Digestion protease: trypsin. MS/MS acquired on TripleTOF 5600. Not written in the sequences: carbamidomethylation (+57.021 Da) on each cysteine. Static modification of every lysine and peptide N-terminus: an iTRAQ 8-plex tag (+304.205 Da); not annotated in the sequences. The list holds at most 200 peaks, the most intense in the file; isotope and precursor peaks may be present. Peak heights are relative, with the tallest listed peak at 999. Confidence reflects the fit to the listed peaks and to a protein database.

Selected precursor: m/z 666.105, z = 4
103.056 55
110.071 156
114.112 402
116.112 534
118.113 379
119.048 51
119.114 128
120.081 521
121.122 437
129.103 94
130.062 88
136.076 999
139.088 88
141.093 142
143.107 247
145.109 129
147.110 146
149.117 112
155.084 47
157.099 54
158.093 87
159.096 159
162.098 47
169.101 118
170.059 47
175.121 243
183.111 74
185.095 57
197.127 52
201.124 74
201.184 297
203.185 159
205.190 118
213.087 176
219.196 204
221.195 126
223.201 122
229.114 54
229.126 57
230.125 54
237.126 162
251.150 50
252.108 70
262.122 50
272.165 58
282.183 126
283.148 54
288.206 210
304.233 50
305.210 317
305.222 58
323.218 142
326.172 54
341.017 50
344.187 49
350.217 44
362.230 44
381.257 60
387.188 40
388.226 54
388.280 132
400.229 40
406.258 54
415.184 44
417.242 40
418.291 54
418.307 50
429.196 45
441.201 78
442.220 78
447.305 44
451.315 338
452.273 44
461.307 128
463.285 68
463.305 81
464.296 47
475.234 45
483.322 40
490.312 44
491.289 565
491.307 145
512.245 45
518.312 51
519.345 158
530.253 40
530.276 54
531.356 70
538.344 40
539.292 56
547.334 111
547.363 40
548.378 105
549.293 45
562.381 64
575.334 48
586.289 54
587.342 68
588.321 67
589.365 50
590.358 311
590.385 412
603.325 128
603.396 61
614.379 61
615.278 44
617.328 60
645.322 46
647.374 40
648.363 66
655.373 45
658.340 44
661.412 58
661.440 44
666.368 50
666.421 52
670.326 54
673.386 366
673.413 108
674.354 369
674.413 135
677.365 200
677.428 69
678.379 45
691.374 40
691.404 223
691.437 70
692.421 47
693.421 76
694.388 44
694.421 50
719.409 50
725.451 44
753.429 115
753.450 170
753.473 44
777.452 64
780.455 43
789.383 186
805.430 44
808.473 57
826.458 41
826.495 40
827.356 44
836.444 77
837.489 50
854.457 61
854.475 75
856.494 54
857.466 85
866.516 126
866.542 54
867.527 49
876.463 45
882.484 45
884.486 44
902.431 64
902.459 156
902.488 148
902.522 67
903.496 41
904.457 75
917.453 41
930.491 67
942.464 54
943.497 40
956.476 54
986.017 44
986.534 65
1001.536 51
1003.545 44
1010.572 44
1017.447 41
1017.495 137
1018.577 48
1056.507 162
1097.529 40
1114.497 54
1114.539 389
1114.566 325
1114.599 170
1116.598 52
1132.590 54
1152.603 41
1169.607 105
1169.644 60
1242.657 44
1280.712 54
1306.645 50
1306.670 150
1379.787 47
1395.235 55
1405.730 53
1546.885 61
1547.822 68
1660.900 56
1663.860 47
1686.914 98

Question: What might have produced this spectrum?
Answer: WVTYFNKPDIDAWELR
Estimated confidence: 90%

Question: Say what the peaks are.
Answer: 114.112 (reporter ion), 116.112 (reporter ion), 118.113 (reporter ion), 119.114 (reporter ion), 121.122 (reporter ion), 136.076 (immonium Y), 158.093 (y1-NH3), 175.121 (y1), 288.206 (y2), 305.210 (cleaved tag), 326.172 (internal PDI), 415.184 (internal DIDA), 417.242 (y3), 463.305 (a1), 491.289 (b1), 586.289 (y4-NH3), 590.358 (b2), 603.325 (y4), 673.386 (b3-H2O), 674.354 (y5), 691.374 (y14+++), 691.404 (b3), 789.383 (y6), 836.444 (b4-H2O), 854.475 (b4), 902.459 (y7), 986.017 (y13++), 1001.536 (b5), 1017.495 (y8), 1097.529 (y9-NH3), 1114.566 (y9), 1114.599 (b13-NH3++), 1660.900 (y11)

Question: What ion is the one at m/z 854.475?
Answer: That's b4 at m/z 854.475, in other words the first 4 residues (WVTY), charge 1+.

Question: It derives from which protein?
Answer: Cytochrome c oxidase subunit 5A, mitochondrial (COX5A, A0ABI7ZZQ5), residues 58 to 73.

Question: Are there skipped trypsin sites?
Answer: Missed cleavages: none.

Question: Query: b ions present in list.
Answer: b1, b2, b3, b4 and b5.